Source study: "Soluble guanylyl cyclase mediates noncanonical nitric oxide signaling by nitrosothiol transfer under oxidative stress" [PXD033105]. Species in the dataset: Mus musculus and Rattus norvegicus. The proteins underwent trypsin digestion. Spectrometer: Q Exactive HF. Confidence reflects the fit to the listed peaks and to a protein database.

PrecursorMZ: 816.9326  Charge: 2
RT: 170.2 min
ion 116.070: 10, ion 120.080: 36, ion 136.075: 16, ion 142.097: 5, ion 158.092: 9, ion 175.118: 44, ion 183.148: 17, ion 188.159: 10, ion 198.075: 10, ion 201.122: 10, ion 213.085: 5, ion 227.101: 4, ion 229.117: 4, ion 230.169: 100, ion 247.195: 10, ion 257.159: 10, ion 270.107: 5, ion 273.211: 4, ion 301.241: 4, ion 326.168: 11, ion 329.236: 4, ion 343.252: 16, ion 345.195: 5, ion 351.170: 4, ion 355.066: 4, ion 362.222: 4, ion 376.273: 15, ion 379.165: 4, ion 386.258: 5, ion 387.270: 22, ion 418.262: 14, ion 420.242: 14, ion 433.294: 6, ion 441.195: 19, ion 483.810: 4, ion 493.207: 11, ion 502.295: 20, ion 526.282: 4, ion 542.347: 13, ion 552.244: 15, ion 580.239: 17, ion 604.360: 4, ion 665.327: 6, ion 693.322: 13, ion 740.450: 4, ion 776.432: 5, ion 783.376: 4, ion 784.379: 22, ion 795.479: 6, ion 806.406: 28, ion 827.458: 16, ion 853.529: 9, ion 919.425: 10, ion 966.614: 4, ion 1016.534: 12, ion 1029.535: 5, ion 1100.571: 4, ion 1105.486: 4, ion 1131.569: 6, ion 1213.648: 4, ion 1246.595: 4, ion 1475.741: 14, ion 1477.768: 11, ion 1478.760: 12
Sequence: [TMT6plex]-C[Methylthio]NSLLPLDDIVR (confident)
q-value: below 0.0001 | Neutral mass: 1631.851 Da | Residues whose order the peaks leave open: P6-L7, I10-V11
Fragment matches:
175.118 y1
387.270 y3
502.295 y4
827.458 y7
379.165 b1
493.207 b2
580.239 b3
693.322 b4
806.406 b5
1016.534 b7
1131.569 b8
1246.595 b9
158.092 y1-NH3
257.159 y2-NH3
351.170 a1
552.244 a3
665.327 a4
326.168 internal PLD
441.195 internal PLDD
230.169 tag ion